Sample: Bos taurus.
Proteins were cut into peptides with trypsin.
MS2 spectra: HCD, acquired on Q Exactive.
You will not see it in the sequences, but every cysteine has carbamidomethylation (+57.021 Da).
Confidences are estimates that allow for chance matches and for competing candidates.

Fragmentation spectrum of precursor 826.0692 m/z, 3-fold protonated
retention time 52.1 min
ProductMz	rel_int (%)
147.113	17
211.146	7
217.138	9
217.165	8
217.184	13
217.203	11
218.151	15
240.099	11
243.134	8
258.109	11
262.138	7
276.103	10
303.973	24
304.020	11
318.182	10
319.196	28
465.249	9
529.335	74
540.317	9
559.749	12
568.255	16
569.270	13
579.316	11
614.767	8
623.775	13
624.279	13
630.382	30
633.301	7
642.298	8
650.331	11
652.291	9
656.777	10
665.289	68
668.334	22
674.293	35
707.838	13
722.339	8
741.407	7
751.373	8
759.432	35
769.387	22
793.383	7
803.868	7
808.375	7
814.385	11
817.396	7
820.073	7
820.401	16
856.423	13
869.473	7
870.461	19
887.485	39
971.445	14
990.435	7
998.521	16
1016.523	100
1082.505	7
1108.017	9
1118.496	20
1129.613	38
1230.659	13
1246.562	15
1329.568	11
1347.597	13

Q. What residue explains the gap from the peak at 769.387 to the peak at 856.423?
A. A residue mass of 87.032, that of serine (S), matches the observed gap of 87.036.

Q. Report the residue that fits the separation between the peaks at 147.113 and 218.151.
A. gap=71.038; residue=alanine (A); residue mass=71.037

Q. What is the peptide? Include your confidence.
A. SGISHSVTSDM(ox)QTIEQETPITAK
Chance of being right: 99%

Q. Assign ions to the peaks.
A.
| m/z | ion |
|---|---|
| 147.11 | y1 |
| 211.15 | internal PI |
| 218.15 | y2 |
| 240.10 | internal EQ-H2O |
| 243.13 | internal IE |
| 258.11 | internal EQ |
| 276.10 | internal M(ox)Q |
| 319.20 | y3 |
| 529.34 | y5 |
| 559.75 | b11++ |
| 569.27 | b6 |
| 614.77 | b12-H2O++ |
| 623.78 | b12++ |
| 624.28 | b12++ isotope |
| 630.38 | y6 |
| 650.33 | b7-H2O |
| 665.29 | b13-H2O++ |
| 668.33 | b7 |
| 674.29 | b13++ |
| 722.34 | b14-NH3++ |
| 741.41 | y7-H2O |
| 751.37 | b8-H2O |
| 759.43 | y7 |
| 769.39 | b8 |
| 820.07 | prec-H2O+++ |
| 820.40 | prec-NH3+++ |
| 856.42 | b9 |
| 869.47 | y8-H2O |
| 870.46 | y8-NH3 |
| 887.49 | y8 |
| 971.45 | b10 |
| 998.52 | y9-H2O |
| 1016.52 | y9 |
| 1118.50 | b11 |
| 1129.61 | y10 |
| 1230.66 | y11 |
| 1246.56 | b12 |
| 1329.57 | b13-H2O |
| 1347.60 | b13 |

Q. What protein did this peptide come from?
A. ADP-ribosylation factor GTPase-activating protein 3 (ARFGAP3, Q17R07), residues 315 to 337.

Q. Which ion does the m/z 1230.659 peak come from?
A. What appears at m/z 1230.659 is y11, namely the last 11 residues (TIEQETPITAK), charge 1+.

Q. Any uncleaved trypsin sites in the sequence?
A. No missed sites.

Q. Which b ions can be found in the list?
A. b6, b7, b8, b9, b10, b11, b12 and b13.